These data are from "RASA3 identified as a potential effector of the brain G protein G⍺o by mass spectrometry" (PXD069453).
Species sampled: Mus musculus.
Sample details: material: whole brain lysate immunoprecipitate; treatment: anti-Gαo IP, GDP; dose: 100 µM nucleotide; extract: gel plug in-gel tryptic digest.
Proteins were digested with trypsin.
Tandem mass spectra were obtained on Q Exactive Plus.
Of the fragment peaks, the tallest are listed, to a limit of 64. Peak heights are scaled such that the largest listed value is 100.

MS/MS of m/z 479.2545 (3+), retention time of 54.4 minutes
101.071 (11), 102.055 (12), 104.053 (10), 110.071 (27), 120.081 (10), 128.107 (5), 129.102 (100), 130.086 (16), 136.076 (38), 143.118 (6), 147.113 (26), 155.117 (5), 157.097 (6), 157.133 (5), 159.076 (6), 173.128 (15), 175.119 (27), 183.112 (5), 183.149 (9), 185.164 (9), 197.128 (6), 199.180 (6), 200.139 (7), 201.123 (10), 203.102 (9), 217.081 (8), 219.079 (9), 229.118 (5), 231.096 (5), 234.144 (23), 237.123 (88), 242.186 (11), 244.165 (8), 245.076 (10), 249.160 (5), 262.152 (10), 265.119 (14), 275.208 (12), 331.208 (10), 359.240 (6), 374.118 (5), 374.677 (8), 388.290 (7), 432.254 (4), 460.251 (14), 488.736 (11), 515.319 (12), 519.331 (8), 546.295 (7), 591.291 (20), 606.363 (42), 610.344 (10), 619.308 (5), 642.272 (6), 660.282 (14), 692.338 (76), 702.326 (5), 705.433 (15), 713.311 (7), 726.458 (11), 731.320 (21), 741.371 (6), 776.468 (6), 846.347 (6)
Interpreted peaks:
ion	m/z
imm E	102.055
imm M	104.053
y1-H2O	129.102
y1-NH3	130.086
y1	147.113
b2-NH3	183.112
b2	200.139
y2	275.208
internal DEQ[+0.9840]	374.118
y3	388.290
y8 2+	432.254
y4	519.331
y5	606.363
b6-H2O	642.272
b6	660.282
y6	705.433
b7-H2O	713.311
b7	731.320
y7	776.468
Possible identities:
  AKDEQ[+0.9840]SAVSMLKK - 95%
Modified residues: deamidation on Q5
Molecular formula: C60H106N16O22S
Precursor mass error: +2.0 ppm
Protein match: Spectrin beta chain, non-erythrocytic 1 (Sptbn1, Q62261)
Location: 1621-1633
Species: Mus musculus
Measured neutral mass: 1434.742 Da
Residues the ladder does not order: A1-K2, D3-Q5